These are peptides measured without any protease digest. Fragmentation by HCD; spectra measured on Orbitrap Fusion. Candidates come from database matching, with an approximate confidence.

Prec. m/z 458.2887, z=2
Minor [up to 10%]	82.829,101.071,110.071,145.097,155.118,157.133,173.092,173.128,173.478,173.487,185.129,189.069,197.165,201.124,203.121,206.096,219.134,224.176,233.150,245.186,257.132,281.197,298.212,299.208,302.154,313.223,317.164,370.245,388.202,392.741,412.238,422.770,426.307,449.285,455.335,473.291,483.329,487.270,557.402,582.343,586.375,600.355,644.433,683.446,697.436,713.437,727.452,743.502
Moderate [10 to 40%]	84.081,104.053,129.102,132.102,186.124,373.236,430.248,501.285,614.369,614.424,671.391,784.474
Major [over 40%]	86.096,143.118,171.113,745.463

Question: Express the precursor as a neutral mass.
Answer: 914.563 Da, calculated as (m/z − 1.00728) × 2.

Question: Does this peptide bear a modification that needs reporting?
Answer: No, nothing to report.

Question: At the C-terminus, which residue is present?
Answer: L/I (leucine or isoleucine).

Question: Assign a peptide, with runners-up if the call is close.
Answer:
  AVMGKIALI (confidence 99%)

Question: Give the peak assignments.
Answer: 84.081 immonium K-NH3, 86.096 immonium L/I, 104.053 immonium M, 132.102 y(1), 143.118 a(2), 157.133 int IA-CO, 171.113 b(2), 185.129 int IA, 186.124 int GK, 189.069 int MG, 245.186 y(2), 298.212 y(3)-H2O, 299.208 int GKI, 302.154 b(3), 313.223 int KIA, 317.164 int MGK, 370.245 int GKIA, 373.236 y(7)++, 392.741 b(8)++, 422.770 y(8)++, 426.307 int KIAL, 430.248 int MGKI, 449.285 p-H2O++, 487.270 b(5), 557.402 y(5), 582.343 b(6)-H2O, 600.355 b(6), 614.424 y(6), 671.391 b(7), 745.463 y(7), 784.474 b(8)

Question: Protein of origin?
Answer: ER degradation-enhancing alpha-mannosidase-like protein 3 (EDEM3, Q9BZQ6), residues 701 to 709.